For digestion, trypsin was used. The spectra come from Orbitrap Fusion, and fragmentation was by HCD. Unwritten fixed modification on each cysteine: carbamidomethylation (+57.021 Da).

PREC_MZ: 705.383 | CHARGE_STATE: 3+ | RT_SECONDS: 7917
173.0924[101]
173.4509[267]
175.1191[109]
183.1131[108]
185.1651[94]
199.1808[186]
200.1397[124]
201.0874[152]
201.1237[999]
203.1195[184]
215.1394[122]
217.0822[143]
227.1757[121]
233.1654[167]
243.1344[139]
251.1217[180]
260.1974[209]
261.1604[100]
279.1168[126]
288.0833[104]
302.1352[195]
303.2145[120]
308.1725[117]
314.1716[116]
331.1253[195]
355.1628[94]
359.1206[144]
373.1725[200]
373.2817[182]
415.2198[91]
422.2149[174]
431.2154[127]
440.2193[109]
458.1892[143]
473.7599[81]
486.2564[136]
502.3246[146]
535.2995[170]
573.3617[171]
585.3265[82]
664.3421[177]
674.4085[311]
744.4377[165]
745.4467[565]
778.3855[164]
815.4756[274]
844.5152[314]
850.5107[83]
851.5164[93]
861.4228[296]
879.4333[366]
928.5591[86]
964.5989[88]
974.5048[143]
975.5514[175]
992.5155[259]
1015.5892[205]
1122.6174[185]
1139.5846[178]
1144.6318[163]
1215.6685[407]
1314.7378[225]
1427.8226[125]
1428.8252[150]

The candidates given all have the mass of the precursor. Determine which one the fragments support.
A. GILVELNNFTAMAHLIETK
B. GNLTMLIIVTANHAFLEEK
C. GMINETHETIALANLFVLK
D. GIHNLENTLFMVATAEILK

D - GIHNLENTLFMVATAEILK. The b and y ions that match come to 0 for A, 0 for B, 1 for C and 18 for D.

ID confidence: 0.99
Matched peaks: 745.4467 [y7], 879.4333 [b8], 844.5152 [y8], 674.4085 [y6], 861.4228 [b8-H2O], 992.5155 [b9], 260.1974 [y2], 373.1725 [internal ATAE], 302.1352 [internal TAE], 1122.6174 [y10], 373.2817 [y3], 1139.5846 [b10], 664.3421 [b6], 975.5514 [y9], 422.2149 [b4], 573.3617 [y5], 535.2995 [b5], 778.3855 [b7], 502.3246 [y4], 974.5048 [b9-H2O], 431.2154 [b8-H2O^2], 308.1725 [b3], 314.1716 [internal AEI], 440.2193 [b8^2], 415.2198 [internal TAEI]
Another precursor seems to contribute: DLNGDAVLVAESIAAQIEKR, charge 3, m/z 704.72; its peaks: 175.1191 [y1], 303.2145 [y2], 744.4377 [y6], 815.4756 [y7], 928.5591 [y8], 1015.5892 [y9], 1144.6318 [y10], 1215.6685 [y11], 1314.7378 [y12], 1427.8226 [y13]